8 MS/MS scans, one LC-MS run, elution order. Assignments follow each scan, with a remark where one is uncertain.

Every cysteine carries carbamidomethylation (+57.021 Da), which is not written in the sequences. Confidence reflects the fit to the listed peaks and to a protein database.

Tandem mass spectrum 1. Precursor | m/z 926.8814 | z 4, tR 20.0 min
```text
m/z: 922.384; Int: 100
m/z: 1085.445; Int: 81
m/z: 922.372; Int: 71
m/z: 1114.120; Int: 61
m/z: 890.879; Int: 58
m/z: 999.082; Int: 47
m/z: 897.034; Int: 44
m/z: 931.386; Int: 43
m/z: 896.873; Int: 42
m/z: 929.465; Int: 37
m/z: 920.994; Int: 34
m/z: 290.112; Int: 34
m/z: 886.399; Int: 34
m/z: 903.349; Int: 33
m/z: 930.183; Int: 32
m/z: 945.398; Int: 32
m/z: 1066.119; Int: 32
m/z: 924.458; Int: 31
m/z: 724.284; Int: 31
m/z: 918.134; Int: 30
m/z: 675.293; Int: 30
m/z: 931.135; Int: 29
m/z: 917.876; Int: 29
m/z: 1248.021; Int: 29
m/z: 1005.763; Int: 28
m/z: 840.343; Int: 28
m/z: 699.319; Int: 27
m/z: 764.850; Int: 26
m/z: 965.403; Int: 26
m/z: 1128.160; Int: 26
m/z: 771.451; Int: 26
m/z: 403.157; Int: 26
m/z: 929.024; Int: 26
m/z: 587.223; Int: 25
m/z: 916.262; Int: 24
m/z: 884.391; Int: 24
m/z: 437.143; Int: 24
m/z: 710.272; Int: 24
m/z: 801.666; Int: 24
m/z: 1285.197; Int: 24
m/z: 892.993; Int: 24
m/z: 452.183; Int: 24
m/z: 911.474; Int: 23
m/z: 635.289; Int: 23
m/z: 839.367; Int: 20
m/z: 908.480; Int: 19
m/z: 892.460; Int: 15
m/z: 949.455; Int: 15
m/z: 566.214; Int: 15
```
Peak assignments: none
Candidate: no reliable match

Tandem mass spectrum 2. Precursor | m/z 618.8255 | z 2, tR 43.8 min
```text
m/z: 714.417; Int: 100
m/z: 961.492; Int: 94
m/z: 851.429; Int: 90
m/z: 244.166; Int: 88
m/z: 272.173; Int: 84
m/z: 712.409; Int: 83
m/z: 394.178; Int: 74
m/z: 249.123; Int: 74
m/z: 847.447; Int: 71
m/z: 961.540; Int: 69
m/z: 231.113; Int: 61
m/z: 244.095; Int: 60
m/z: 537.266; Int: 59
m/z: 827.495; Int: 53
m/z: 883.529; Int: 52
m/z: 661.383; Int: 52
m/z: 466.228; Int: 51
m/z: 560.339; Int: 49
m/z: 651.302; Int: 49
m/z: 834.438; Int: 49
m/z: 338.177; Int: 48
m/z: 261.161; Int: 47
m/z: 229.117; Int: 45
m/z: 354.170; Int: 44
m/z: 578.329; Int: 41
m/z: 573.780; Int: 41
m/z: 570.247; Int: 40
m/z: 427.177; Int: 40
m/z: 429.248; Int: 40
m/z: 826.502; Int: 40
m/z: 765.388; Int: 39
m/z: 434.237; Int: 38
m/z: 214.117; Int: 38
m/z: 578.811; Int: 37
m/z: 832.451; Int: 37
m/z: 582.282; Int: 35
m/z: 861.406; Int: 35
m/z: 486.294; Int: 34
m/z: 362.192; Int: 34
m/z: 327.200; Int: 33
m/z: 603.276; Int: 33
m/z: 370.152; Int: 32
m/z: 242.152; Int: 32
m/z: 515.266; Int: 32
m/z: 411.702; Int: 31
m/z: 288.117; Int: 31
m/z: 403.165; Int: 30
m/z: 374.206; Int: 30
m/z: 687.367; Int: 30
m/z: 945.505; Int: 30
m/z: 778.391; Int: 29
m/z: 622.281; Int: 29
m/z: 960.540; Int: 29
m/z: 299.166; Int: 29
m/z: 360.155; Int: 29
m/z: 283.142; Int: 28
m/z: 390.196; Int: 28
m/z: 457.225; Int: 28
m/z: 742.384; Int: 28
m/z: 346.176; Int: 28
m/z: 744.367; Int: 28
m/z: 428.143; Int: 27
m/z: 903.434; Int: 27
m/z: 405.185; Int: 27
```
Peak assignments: y6 at 560.34, y7 +T at 661.38, y9 +DA at 847.45, y10 +I at 960.54, b3 +EFI at 390.20, y5-17 at 486.29, y8-18 at 714.42, a2 at 249.12
Candidate: EFIDATGGSVLK, 0.55; or something unlisted, 0.45

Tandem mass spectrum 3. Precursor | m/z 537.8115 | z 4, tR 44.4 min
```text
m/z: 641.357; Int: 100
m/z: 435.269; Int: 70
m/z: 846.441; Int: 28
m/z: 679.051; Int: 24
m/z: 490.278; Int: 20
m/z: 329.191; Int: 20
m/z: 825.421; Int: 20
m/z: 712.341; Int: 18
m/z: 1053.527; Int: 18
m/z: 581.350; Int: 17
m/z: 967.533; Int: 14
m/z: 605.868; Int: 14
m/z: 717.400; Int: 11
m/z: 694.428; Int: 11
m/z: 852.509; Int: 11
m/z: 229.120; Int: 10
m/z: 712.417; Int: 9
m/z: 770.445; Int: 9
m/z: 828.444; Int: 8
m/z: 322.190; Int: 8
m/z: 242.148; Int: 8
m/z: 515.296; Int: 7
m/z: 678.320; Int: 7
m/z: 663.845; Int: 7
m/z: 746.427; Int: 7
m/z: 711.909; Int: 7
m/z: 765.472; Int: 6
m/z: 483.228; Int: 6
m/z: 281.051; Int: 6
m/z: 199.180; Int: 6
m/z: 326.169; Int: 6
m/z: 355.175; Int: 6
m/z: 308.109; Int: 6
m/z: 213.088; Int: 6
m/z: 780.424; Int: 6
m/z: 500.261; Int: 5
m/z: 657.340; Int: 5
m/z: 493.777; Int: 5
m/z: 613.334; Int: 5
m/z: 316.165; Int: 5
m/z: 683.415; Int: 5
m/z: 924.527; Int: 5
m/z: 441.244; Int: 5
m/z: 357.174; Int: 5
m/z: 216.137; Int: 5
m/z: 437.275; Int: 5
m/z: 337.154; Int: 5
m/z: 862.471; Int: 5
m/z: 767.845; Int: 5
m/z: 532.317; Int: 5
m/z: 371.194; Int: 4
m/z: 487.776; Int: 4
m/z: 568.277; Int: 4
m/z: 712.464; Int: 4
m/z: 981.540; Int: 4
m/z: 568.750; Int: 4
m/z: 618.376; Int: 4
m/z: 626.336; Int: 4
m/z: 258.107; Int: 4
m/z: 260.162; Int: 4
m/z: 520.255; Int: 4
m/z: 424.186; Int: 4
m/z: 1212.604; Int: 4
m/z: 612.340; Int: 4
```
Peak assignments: none
Candidate: no confident match

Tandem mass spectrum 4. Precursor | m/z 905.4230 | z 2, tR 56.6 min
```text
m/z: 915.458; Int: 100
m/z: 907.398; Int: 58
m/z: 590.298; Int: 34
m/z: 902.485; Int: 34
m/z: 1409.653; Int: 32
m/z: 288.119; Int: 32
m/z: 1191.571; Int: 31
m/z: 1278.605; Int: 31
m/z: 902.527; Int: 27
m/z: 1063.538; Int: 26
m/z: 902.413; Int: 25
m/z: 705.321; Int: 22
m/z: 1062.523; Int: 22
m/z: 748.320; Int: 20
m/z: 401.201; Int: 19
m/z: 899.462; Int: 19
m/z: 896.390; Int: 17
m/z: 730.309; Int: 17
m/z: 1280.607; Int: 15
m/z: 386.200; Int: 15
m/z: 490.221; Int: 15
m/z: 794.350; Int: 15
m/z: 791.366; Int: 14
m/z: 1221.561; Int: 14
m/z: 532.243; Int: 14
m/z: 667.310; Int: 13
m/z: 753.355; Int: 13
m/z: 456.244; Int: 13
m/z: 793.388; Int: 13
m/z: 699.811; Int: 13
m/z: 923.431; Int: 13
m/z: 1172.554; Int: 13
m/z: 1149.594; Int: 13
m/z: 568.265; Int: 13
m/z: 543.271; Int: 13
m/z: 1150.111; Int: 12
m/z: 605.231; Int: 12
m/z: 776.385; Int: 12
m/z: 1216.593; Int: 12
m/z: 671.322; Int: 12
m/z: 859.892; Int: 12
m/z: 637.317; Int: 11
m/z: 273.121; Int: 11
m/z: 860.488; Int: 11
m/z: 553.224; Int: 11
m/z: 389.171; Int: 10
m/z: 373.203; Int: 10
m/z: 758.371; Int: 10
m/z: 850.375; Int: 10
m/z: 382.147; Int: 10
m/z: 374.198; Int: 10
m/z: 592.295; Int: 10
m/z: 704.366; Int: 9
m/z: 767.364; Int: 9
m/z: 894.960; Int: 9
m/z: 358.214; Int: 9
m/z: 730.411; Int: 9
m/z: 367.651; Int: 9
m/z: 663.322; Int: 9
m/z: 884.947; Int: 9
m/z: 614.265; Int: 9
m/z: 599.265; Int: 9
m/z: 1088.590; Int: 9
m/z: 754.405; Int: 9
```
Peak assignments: none
Candidate: unassigned

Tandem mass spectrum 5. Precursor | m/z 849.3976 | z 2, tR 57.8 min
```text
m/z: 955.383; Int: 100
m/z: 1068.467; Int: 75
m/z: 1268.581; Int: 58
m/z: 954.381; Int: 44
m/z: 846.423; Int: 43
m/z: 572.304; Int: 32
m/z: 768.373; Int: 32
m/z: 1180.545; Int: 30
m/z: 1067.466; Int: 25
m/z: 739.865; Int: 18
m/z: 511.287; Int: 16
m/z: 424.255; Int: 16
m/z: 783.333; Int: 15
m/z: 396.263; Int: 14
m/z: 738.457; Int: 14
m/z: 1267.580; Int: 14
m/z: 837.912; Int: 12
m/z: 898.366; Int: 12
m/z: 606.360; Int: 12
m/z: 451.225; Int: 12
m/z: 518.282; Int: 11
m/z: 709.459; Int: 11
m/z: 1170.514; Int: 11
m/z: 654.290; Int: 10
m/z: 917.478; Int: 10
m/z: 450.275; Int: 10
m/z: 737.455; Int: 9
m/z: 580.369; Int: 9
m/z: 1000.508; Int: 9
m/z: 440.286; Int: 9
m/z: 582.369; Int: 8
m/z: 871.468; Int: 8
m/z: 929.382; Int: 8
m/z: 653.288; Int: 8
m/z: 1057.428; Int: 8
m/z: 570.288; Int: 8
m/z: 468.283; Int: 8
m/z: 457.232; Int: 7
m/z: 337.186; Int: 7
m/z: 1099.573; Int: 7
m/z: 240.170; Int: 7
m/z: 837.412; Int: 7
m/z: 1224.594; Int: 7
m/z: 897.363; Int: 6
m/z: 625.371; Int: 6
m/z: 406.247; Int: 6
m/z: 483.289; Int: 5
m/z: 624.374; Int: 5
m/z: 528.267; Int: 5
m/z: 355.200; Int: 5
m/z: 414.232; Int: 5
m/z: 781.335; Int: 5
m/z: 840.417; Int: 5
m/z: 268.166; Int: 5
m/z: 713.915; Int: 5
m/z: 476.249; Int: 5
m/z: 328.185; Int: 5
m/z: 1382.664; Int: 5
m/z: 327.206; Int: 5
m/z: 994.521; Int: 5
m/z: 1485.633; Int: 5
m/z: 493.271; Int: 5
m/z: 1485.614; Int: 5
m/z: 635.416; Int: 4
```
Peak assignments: none
Candidate: no confident match

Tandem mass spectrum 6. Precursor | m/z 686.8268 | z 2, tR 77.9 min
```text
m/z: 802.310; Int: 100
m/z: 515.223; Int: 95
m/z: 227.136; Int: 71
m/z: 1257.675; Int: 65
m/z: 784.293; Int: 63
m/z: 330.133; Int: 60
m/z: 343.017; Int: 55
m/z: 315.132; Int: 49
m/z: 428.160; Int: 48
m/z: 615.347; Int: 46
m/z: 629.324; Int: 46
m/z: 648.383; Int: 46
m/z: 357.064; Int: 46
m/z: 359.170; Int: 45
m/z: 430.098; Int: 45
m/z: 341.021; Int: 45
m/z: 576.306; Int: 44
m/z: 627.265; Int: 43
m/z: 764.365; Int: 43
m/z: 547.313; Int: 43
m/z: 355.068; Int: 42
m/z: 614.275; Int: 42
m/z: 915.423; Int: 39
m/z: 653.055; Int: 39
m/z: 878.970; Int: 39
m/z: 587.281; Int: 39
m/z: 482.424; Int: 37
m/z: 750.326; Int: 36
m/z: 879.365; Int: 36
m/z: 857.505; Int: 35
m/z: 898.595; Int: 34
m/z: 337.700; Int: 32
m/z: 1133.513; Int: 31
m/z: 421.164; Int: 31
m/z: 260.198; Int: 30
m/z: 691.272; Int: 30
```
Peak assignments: none
Candidate: not identified

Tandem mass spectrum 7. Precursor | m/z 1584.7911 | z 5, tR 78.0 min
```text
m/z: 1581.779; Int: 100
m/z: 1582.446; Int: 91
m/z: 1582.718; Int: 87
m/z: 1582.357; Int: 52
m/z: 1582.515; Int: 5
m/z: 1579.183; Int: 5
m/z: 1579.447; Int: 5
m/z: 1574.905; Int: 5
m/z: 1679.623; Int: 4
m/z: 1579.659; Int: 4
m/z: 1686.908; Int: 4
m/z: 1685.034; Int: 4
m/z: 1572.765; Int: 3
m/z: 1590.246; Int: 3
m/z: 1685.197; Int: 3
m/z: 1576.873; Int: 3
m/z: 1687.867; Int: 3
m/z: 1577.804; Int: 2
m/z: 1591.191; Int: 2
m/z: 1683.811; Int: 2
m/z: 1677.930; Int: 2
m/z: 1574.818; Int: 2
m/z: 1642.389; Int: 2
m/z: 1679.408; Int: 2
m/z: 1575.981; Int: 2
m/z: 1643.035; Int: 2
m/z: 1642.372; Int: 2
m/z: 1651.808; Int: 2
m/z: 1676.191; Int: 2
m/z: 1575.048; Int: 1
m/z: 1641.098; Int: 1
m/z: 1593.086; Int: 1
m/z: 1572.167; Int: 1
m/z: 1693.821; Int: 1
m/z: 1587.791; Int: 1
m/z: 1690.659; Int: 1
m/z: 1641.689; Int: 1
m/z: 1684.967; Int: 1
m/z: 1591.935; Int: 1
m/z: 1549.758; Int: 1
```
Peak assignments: none
Candidate: unknown

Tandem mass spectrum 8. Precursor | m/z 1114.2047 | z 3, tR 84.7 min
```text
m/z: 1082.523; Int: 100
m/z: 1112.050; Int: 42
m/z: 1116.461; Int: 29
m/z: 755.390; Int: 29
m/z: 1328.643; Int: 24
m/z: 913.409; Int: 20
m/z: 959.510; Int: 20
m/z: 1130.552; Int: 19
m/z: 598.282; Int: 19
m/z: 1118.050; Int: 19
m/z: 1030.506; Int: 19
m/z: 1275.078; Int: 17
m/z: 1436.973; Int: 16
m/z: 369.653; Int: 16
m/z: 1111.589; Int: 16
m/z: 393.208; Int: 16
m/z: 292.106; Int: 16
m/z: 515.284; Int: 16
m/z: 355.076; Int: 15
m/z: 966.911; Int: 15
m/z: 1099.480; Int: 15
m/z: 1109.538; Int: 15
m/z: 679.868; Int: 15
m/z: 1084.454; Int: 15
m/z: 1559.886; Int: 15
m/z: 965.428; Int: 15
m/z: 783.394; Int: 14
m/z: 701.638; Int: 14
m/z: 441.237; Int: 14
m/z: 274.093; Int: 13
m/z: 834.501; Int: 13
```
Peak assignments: none
Candidate: no peptide assigned

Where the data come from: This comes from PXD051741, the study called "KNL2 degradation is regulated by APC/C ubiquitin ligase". Organism of origin: Arabidopsis thaliana. Conditions of this sample: extract: IgG bead affinity purification, in-gel tryptic digest. Digestion of the proteins employed trypsin. The spectra were recorded on maXis.